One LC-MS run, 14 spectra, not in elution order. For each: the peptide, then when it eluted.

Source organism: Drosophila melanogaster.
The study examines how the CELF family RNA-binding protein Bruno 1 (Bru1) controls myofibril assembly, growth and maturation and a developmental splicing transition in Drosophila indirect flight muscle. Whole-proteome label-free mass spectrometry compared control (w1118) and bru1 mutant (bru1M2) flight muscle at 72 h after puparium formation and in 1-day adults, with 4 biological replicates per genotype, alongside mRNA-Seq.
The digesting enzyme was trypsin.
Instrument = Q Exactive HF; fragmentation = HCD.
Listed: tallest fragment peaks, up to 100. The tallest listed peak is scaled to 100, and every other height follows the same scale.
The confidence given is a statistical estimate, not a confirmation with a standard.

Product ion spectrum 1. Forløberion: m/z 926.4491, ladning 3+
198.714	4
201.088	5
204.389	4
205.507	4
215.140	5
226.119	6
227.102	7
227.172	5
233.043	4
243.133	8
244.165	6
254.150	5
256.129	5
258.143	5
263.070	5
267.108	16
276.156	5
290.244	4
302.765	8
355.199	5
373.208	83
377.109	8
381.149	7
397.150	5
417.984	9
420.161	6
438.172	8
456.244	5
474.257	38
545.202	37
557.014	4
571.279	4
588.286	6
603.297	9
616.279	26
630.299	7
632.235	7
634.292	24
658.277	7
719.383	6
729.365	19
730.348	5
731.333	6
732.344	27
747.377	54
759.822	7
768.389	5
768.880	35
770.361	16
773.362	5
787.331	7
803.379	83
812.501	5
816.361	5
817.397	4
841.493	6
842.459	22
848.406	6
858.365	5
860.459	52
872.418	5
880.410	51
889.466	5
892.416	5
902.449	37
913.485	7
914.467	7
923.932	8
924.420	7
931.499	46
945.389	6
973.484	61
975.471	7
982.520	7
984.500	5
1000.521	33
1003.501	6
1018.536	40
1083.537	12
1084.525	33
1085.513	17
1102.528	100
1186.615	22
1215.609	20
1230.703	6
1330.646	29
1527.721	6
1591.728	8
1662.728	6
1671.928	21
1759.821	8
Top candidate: EHNGPVLIASPAGGM(+15.99)DIEAVAEETPEK, 0.99
Peaks accounted for:
* 201.088 = internal EA
* 215.140 = internal IE-CO
* 226.119 = internal PAG
* 227.102 = internal PE
* 243.133 = internal IE
* 254.150 = internal GPV
* 256.129 = internal ASP
* 258.143 = y2-H2O
* 263.070 = internal M(+15.99)D
* 267.108 = b2
* 276.156 = y2
* 355.199 = y3-H2O
* 373.208 = y3
* 381.149 = b3
* 420.161 = b4-H2O
* 438.172 = b4
* 456.244 = y4-H2O
* 474.257 = y4
* 545.202 = internal PAGGM(+15.99)D
* 603.297 = y5
* 616.279 = b6-H2O
* 634.292 = b6
* 719.383 = a7
* 729.365 = b7-H2O
* 730.348 = b7-NH3
* 732.344 = y6
* 747.377 = b7
* 773.362 = b16-NH3(2+)
* 803.379 = y7
* 842.459 = b8-H2O
* 848.406 = y17-CH4SO(2+)
* 860.459 = b8
* 880.410 = y17(2+)
* 902.449 = y8
* 913.485 = b9-H2O
* 914.467 = b9-NH3
* 923.932 = y18(2+)
* 931.499 = b9
* 973.484 = y9
* 1000.521 = b10-H2O
* 1018.536 = b10
* 1084.525 = y10-H2O
* 1085.513 = y10-NH3
* 1102.528 = y10
* 1186.615 = b12
* 1215.609 = y11
* 1330.646 = y12
* 1527.721 = y15-CH4SO
* 1591.728 = y15
* 1662.728 = y16
* 1759.821 = y17
Elution time: 58.7 minutes

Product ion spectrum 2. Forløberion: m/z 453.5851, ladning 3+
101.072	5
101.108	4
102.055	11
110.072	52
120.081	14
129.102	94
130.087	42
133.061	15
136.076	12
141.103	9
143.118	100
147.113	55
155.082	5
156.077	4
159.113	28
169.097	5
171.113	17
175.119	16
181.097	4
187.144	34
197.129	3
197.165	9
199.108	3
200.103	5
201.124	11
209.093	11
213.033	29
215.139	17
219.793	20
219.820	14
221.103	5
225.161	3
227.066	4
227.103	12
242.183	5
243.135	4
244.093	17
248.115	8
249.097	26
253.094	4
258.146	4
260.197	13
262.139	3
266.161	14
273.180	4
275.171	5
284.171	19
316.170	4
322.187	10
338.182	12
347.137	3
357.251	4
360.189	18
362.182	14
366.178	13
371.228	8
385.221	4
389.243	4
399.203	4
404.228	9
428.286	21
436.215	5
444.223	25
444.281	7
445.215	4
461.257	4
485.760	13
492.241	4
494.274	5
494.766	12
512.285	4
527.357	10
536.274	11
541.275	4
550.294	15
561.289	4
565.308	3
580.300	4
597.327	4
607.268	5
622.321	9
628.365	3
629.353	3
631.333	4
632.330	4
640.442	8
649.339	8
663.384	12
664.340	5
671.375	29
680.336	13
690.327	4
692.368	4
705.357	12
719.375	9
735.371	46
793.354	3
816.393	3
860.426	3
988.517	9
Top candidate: KLEPEIHLDHK, 0.99
Peaks accounted for:
* 101.108 = a1
* 102.055 = imm E
* 110.072 = imm H
* 129.102 = y1-H2O
* 130.087 = y1-NH3
* 147.113 = y1
* 200.103 = y3(2+)
* 225.161 = b2-NH3
* 242.183 = b2
* 266.161 = y2-H2O
* 284.171 = y2
* 316.170 = y5-H2O(2+)
* 366.178 = internal HLD
* 371.228 = b3
* 399.203 = y3
* 485.760 = y8-H2O(2+)
* 494.274 = y4-H2O
* 494.766 = y8(2+)
* 512.285 = y4
* 580.300 = b5-NH3
* 597.327 = b5
* 631.333 = y5-H2O
* 649.339 = y5
* 705.357 = internal PEIHLD
* 988.517 = y8
Elution time: 37.0 minutes

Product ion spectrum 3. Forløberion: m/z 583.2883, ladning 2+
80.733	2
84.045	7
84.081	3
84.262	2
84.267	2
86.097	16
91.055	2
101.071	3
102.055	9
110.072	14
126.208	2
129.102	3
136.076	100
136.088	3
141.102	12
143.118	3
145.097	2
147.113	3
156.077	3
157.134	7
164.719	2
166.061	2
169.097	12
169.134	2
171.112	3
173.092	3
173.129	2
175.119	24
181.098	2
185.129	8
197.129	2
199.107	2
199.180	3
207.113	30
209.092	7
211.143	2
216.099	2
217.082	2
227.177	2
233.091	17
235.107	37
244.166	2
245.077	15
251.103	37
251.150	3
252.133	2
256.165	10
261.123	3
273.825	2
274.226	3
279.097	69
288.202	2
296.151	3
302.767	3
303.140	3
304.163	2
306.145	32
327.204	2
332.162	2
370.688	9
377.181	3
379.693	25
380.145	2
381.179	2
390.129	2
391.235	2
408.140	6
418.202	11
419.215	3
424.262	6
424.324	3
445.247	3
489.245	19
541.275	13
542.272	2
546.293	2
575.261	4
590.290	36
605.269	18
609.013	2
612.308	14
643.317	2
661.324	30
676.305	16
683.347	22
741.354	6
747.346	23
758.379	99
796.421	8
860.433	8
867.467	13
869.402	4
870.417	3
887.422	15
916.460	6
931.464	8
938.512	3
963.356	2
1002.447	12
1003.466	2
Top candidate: YAALAAPM(+15.99)GER, 0.99
Peaks accounted for:
* 84.045 = imm E-H2O
* 86.097 = imm L/I
* 102.055 = imm E
* 136.076 = imm Y
* 175.119 = y1
* 207.113 = a2
* 235.107 = b2
* 256.165 = internal AAL
* 303.140 = y5(2+)
* 304.163 = y2
* 306.145 = b3
* 327.204 = internal AALA
* 541.275 = y5-CH4SO
* 605.269 = y5
* 612.308 = y6-CH4SO
* 676.305 = y6
* 683.347 = y7-CH4SO
* 747.346 = y7
* 860.433 = y8
* 867.467 = y9-CH4SO
* 931.464 = y9
Elution time: 40.5 minutes

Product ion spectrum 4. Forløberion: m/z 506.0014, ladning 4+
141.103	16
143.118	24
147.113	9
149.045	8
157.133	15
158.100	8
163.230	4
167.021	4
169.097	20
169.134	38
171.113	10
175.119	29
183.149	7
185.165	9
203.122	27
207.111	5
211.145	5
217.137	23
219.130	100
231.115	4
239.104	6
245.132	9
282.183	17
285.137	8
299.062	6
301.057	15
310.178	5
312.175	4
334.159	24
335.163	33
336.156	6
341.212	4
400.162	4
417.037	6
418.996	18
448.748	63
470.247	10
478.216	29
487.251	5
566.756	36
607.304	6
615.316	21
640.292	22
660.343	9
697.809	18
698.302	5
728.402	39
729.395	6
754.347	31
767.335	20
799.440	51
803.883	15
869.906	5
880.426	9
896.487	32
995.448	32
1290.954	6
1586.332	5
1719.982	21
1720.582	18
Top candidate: VALMVIDFHDIC(+57.02)HGTHR, 0.99
Peaks accounted for:
* 143.118 = a2
* 171.113 = b2
* 175.119 = y1
* 312.175 = y2
* 400.162 = internal DFH
* 470.247 = y4
* 566.756 = y9(2+)
* 607.304 = y5
* 640.292 = y10(2+)
* 697.809 = y11(2+)
* 754.347 = y12(2+)
* 767.335 = y6
* 803.883 = y13(2+)
* 880.426 = y7
* 995.448 = y8
Elution time: 58.2 minutes

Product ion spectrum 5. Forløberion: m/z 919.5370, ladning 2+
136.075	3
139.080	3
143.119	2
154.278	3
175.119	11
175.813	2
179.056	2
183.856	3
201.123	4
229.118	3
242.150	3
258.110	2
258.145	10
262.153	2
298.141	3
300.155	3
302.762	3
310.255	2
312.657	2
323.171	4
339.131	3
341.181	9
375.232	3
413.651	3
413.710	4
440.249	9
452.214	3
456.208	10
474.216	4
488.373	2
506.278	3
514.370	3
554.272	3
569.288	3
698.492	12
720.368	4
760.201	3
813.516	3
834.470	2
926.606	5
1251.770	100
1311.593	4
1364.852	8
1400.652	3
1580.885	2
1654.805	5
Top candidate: SAVESIPLDIDAILLLR, 0.99
Peaks accounted for:
* 175.119 = y1
* 201.123 = internal SI
* 229.118 = internal VE
* 258.145 = b3
* 300.155 = internal AVE
* 456.208 = b5-H2O
* 474.216 = b5
* 514.370 = y4
* 569.288 = b6-H2O
* 698.492 = y6
* 813.516 = y7
* 926.606 = y8
* 1251.770 = y11
* 1364.852 = y12
Elution time: 87.8 minutes

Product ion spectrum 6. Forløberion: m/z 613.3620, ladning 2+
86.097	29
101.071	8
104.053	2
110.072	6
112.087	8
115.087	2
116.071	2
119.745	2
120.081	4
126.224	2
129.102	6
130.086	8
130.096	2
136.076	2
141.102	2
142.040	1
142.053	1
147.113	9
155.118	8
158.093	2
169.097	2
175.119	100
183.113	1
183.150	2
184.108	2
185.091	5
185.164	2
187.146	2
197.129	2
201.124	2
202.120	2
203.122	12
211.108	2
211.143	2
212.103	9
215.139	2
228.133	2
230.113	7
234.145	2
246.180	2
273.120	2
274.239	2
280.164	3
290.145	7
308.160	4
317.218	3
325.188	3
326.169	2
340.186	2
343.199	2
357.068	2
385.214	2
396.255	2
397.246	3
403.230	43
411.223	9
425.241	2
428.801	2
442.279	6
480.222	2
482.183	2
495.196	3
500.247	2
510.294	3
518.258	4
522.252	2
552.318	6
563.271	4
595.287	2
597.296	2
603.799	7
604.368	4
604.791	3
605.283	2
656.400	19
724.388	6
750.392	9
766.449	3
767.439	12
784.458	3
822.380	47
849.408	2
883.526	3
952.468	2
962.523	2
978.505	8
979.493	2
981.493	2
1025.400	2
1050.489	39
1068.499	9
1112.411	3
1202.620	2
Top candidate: QTLVQPLEAVK, 0.99
Peaks accounted for:
* 86.097 = imm L/I
* 101.071 = a1
* 129.102 = y1-H2O
* 130.086 = y1-NH3
* 147.113 = y1
* 202.120 = a2
* 212.103 = b2-H2O
* 230.113 = b2
* 246.180 = y2
* 317.218 = y3
* 325.188 = b3-H2O
* 326.169 = b3-NH3
* 340.186 = internal PLE
* 343.199 = b3
* 411.223 = internal PLEA
* 425.241 = b4-NH3
* 510.294 = internal PLEAV
* 552.318 = b5-H2O
* 656.400 = y6
* 766.449 = y7-H2O
* 767.439 = y7-NH3
* 784.458 = y7
* 883.526 = y8
* 962.523 = b9-H2O
Elution time: 51.9 minutes

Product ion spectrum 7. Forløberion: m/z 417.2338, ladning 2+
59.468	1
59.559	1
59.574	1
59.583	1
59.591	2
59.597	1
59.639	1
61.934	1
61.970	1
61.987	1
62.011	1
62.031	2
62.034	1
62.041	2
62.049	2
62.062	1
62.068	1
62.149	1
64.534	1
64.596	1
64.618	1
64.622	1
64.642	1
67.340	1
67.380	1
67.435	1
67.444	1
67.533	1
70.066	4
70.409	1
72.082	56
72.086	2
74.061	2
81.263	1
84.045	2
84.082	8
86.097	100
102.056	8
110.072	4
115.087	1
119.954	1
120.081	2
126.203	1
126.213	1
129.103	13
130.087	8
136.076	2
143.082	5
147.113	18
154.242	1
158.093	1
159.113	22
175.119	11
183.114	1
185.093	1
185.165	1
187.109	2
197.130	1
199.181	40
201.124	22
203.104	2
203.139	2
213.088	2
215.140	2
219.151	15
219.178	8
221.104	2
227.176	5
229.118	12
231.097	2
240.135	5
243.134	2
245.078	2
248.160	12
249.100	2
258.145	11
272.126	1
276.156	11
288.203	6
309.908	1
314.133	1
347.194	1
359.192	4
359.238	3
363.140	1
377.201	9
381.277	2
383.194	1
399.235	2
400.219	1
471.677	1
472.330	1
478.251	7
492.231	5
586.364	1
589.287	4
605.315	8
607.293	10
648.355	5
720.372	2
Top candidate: LLETTEK, 0.99
Peaks accounted for:
* 74.061 = imm T
* 84.045 = imm E-H2O
* 84.082 = imm K-NH3
* 86.097 = imm L/I
* 102.056 = imm E
* 129.103 = y1-H2O
* 130.087 = y1-NH3
* 147.113 = y1
* 185.093 = internal TT-H2O
* 199.181 = a2
* 203.104 = internal TT
* 213.088 = internal ET-H2O
* 215.140 = internal LE-CO
* 227.176 = b2
* 231.097 = internal ET
* 243.134 = internal LE
* 258.145 = y2-H2O
* 276.156 = y2
* 359.192 = y3-H2O
* 377.201 = y3
* 478.251 = y4
* 589.287 = y5-H2O
* 607.293 = y5
* 720.372 = y6
Elution time: 27.9 minutes

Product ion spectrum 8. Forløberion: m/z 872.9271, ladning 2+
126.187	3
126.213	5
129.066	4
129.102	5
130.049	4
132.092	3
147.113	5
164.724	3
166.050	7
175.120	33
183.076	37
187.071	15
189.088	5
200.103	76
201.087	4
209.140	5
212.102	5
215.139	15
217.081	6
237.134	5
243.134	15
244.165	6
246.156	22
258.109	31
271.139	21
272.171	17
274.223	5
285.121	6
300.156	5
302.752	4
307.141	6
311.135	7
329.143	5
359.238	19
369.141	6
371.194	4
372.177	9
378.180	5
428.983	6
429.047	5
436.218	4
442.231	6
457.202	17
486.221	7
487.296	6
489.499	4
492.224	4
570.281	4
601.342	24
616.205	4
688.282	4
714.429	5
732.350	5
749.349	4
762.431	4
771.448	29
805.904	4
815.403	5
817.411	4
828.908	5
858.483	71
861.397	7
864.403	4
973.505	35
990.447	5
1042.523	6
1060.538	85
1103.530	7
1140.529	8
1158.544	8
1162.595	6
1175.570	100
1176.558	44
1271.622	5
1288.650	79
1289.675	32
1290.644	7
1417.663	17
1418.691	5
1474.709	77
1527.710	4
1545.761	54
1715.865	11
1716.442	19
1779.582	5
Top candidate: AQAGELDSDSGLNQLAR, 0.99
Peaks accounted for:
* 129.066 = internal AG
* 175.120 = y1
* 183.076 = b2-NH3
* 187.071 = internal GE
* 200.103 = b2
* 215.139 = internal EL-CO
* 243.134 = internal EL
* 246.156 = y2
* 258.109 = internal AGE
* 271.139 = b3
* 300.156 = internal GEL
* 311.135 = b4-NH3
* 359.238 = y3
* 371.194 = internal AGEL
* 457.202 = b5
* 487.296 = y4
* 570.281 = b6
* 601.342 = y5
* 714.429 = y6
* 771.448 = y7
* 828.908 = y16-NH3(2+)
* 858.483 = y8
* 864.403 = precursor-NH3(2+)
* 973.505 = y9
* 1042.523 = y10-H2O
* 1060.538 = y10
* 1158.544 = y11-NH3
* 1175.570 = y11
* 1271.622 = y12-NH3
* 1288.650 = y12
* 1474.709 = y14
* 1527.710 = y15-H2O
* 1545.761 = y15
Elution time: 51.1 minutes

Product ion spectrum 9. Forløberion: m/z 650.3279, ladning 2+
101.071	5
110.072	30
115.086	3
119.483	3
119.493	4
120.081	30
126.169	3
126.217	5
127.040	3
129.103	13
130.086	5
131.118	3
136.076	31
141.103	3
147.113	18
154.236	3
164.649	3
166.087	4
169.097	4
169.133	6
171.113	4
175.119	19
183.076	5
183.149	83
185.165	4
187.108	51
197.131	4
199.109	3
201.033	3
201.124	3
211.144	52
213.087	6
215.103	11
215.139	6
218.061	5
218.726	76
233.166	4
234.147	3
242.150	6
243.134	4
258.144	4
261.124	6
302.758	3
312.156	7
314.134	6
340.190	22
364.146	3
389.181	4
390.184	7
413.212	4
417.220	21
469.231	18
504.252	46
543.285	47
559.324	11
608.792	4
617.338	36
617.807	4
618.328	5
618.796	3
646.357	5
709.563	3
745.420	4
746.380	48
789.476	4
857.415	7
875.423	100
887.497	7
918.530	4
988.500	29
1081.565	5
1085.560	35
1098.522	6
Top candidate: DVPLEELSGNAR, 0.99
Peaks accounted for:
* 175.119 = y1
* 183.149 = internal PL-CO
* 187.108 = a2
* 201.124 = internal LS
* 211.144 = internal PL
* 215.103 = b2
* 215.139 = internal LE-CO
* 243.134 = internal LE
* 258.144 = internal LSG
* 312.156 = b3
* 417.220 = y4
* 469.231 = internal PLEE
* 504.252 = y5
* 543.285 = y10(2+)
* 617.338 = y6
* 746.380 = y7
* 857.415 = y8-H2O
* 875.423 = y8
* 988.500 = y9
* 1085.560 = y10
Elution time: 52.8 minutes

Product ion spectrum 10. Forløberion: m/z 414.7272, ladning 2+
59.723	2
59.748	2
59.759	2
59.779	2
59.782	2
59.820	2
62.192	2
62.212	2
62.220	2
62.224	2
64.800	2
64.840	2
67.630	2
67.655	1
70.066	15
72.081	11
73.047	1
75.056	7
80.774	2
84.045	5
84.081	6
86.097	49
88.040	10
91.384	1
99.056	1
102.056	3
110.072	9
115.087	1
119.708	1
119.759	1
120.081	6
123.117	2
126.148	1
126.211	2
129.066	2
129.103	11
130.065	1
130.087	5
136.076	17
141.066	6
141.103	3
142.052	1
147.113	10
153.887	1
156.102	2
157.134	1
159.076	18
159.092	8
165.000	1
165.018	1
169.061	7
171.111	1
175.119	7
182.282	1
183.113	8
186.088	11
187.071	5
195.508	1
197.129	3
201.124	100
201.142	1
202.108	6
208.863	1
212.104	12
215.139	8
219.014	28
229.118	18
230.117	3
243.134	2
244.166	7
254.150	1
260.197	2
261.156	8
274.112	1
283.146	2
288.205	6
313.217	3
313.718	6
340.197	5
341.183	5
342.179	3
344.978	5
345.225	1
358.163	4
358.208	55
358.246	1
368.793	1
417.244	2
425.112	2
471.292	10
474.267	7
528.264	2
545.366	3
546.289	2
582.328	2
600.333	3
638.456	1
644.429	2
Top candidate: DLEIPNK, 0.98
Peaks accounted for:
* 70.066 = imm P
* 84.045 = imm E-H2O
* 84.081 = imm K-NH3
* 86.097 = imm L/I
* 88.040 = a1
* 102.056 = imm E
* 129.103 = y1-H2O
* 130.087 = y1-NH3
* 147.113 = y1
* 201.124 = a2
* 212.104 = internal PN
* 215.139 = internal LE-CO
* 229.118 = b2
* 243.134 = internal LE
* 261.156 = y2
* 340.197 = y3-H2O
* 341.183 = y3-NH3
* 358.163 = b3
* 358.208 = y3
* 471.292 = y4
* 582.328 = y5-H2O
* 600.333 = y5
Elution time: 41.8 minutes

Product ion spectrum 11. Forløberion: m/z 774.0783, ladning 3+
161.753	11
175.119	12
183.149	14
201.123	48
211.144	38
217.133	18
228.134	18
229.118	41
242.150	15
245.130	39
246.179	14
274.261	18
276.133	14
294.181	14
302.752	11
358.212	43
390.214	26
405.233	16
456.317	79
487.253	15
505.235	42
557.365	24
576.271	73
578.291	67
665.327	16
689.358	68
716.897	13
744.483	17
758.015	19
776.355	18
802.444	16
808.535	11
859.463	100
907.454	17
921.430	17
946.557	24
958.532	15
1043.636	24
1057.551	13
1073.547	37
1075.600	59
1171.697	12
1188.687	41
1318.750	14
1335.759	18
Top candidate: (-17.03)-QPLQQSELINLDVGLIADSQR, 0.99
Peaks accounted for:
* 175.119 = y1
* 183.149 = internal PL-CO
* 201.123 = internal LD-CO
* 211.144 = internal PL
* 228.134 = internal IN
* 229.118 = internal LD
* 242.150 = internal LQ
* 294.181 = a3
* 390.214 = y3
* 505.235 = y4
* 576.271 = y5
* 578.291 = b5
* 665.327 = b6
* 689.358 = y6
* 776.355 = b7-H2O
* 802.444 = y7
* 859.463 = y8
* 907.454 = b8
* 958.532 = y9
* 1073.547 = y10
Elution time: 82.2 minutes

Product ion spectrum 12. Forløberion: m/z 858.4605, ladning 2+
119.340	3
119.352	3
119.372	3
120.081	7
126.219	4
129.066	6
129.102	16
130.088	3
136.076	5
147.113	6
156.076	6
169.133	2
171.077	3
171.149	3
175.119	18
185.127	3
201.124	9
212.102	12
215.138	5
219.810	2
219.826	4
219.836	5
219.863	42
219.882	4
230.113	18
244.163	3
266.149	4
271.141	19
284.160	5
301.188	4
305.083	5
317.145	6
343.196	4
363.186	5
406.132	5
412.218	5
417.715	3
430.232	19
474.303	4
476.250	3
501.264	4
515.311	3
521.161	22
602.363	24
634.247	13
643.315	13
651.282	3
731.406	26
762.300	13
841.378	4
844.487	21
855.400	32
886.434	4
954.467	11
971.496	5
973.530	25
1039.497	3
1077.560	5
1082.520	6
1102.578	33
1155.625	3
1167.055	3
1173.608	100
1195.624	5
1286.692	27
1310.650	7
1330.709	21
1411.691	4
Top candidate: ISTQIAEELEGASVLR, 0.99
Peaks accounted for:
* 129.066 = internal GA
* 175.119 = y1
* 185.127 = internal IA
* 201.124 = b2
* 212.102 = internal TQ-H2O
* 230.113 = internal TQ
* 284.160 = b3-H2O
* 317.145 = internal STQ
* 343.196 = internal TQI
* 412.218 = b4-H2O
* 430.232 = b4
* 474.303 = y4
* 602.363 = y6
* 731.406 = y7
* 844.487 = y8
* 855.400 = b8-NH3
* 973.530 = y9
* 1102.578 = y10
* 1173.608 = y11
* 1286.692 = y12
* 1411.691 = b14-NH3
Elution time: 66.0 minutes

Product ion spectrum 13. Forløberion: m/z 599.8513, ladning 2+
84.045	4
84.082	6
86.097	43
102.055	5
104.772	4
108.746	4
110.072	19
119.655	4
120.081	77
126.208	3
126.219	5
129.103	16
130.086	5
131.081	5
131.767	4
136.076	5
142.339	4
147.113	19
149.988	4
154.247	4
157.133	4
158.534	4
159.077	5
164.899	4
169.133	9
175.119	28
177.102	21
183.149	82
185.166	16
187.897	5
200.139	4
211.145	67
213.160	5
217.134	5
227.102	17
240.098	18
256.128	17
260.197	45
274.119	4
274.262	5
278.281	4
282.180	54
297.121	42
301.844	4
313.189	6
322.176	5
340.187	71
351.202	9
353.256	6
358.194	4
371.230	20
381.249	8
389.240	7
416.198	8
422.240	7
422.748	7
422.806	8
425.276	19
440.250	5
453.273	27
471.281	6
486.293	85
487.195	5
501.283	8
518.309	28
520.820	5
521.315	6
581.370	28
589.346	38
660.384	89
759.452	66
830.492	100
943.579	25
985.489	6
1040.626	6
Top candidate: SAPLAVAAPFVR, 0.99
Peaks accounted for:
* 86.097 = imm L/I
* 120.081 = imm F
* 131.081 = a2
* 159.077 = b2
* 175.119 = y1
* 183.149 = internal PL-CO
* 211.145 = internal PL
* 256.128 = b3
* 282.180 = internal APL
* 313.189 = internal AVAA
* 351.202 = b4-H2O
* 381.249 = internal PLAV
* 422.240 = b5-H2O
* 440.250 = b5
* 501.283 = y4-NH3
* 518.309 = y4
* 520.820 = y10(2+)
* 589.346 = y5
* 660.384 = y6
* 759.452 = y7
* 830.492 = y8
* 943.579 = y9
* 1040.626 = y10
Elution time: 59.1 minutes

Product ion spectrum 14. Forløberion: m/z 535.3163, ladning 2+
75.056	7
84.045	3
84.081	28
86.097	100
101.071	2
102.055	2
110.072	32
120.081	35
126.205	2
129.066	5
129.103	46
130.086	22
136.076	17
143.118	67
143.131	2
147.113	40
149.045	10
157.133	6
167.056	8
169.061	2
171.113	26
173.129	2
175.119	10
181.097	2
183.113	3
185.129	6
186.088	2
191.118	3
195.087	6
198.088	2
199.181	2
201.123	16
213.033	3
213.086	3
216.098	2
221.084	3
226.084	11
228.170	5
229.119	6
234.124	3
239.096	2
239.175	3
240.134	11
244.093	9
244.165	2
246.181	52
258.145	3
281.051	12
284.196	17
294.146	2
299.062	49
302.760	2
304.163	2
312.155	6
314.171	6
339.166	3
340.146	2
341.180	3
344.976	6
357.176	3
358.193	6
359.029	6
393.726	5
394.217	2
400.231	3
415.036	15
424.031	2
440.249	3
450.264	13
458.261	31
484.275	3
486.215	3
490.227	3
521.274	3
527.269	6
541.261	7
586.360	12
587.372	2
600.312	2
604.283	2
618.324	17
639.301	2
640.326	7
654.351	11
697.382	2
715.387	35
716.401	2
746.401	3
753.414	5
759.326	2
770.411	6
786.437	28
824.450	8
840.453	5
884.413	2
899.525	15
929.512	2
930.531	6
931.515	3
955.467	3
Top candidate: GILAEKPDVK, 0.99
Peaks accounted for:
* 84.045 = imm E-H2O
* 84.081 = imm K-NH3
* 86.097 = imm L/I
* 102.055 = imm E
* 129.103 = y1-H2O
* 130.086 = y1-NH3
* 143.118 = a2
* 147.113 = y1
* 157.133 = internal LA-CO
* 171.113 = b2
* 185.129 = internal LA
* 213.086 = internal PD
* 228.170 = y2-H2O
* 240.134 = internal EK-H2O
* 246.181 = y2
* 258.145 = internal EK
* 284.196 = b3
* 312.155 = internal PDV
* 314.171 = internal LAE
* 341.180 = internal KPD
* 393.726 = y7(2+)
* 440.249 = y4-H2O
* 450.264 = y8(2+)
* 458.261 = y4
* 484.275 = b5
* 586.360 = y5
* 697.382 = y6-H2O
* 786.437 = y7
* 824.450 = b8
* 899.525 = y8
Elution time: 38.5 minutes